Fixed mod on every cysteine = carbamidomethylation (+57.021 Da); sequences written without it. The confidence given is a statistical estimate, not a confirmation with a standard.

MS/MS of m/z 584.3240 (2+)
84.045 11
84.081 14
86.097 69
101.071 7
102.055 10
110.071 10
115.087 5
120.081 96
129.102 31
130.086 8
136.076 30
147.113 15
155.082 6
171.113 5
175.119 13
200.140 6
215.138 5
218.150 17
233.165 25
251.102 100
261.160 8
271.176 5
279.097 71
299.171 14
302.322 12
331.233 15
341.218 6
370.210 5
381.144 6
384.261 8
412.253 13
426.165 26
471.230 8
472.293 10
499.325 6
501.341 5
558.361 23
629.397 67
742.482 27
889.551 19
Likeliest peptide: DYFIAGGILAK
Certainty: secure, 99%
Matched intensity: 83%
Bonds covered: 8 of 10
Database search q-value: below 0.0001
Observed mass: 1166.633 Da
Order not fixed by the main ion series: D1-Y2, G7-I8
Fragment ions: K-NH3 immonium 84.081, L/I immonium 86.097, F immonium 120.081, y1-H2O 129.102, y1-NH3 130.086, Y immonium 136.076, y1 147.113, int GI 171.113, y2-H2O 200.140, y2 218.150, int FI-CO 233.165, a2 251.102, int FI 261.160, b2 279.097, int IAGG 299.171, y3 331.233, int GGIL 341.218, b3 426.165, y5 501.341, y6 558.361, y7 629.397, y8 742.482, y9 889.551

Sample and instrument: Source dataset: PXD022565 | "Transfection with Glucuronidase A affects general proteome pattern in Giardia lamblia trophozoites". Sample from Giardia duodenalis assemblage B. Sample conditions: strain: WBC6; material: trophozoites; genotype: wild type (untransfected); medium: modified TYI-S-33. Digestion was done with trypsin. Run on Q Exactive HF, fragmented with HCD.